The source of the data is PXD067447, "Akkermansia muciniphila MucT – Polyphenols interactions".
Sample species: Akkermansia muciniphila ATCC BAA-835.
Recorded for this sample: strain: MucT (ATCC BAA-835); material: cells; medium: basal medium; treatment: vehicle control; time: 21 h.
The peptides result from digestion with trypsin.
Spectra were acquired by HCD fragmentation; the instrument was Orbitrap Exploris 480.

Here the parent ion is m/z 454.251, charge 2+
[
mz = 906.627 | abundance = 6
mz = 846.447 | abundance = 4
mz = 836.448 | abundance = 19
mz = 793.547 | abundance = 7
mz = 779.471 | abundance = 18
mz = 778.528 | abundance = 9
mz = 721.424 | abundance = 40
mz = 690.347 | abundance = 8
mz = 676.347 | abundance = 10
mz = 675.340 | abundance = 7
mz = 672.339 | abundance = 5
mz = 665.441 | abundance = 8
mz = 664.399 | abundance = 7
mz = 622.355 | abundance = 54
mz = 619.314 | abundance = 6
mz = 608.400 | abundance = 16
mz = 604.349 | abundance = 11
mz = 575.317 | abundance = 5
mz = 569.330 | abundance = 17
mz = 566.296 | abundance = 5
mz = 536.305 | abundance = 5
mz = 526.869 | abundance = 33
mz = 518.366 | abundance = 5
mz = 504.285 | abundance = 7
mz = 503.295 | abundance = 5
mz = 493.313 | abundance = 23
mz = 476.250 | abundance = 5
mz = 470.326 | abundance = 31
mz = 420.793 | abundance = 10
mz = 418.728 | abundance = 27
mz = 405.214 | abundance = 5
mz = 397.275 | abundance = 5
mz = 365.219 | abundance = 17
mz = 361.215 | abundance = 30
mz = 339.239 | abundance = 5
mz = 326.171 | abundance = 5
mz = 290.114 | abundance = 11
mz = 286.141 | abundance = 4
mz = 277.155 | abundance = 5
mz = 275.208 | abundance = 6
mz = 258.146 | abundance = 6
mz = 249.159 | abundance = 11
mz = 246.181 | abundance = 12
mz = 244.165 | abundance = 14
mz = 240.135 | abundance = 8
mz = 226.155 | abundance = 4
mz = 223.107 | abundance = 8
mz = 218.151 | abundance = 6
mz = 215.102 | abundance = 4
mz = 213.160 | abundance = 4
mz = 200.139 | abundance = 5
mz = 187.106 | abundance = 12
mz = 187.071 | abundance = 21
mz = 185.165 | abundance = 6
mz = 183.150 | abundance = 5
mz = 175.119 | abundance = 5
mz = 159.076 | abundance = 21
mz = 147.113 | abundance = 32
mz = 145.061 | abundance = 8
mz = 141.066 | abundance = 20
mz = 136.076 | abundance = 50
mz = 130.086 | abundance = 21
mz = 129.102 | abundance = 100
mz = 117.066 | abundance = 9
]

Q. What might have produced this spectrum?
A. ADVEKFAK
Assignment confidence: highly likely, 90%
Also possible: none found

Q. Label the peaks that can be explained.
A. 129.102 y1-H2O; 130.086 y1-NH3; 147.113 y1; 159.076 a2; 187.071 b2; 200.139 y2-H2O; 218.151 y2; 258.146 a3; 286.141 b3; 361.215 y6 2+; 365.219 y3; 405.214 int(EKF); 418.728 y7 2+; 476.250 int(EKFA); 493.313 y4; 504.285 int(VEKF); 604.349 y5-H2O; 622.355 y5; 672.339 b6-H2O; 690.347 b6; 721.424 y6; 836.448 y7
Probable second peptide in the scan: KPLPVEPK, charge 2, m/z 454.28; its peaks: 226.155 b2; 244.165 y2; 339.239 b3; 569.330 y5; 664.399 b6; 779.471 y7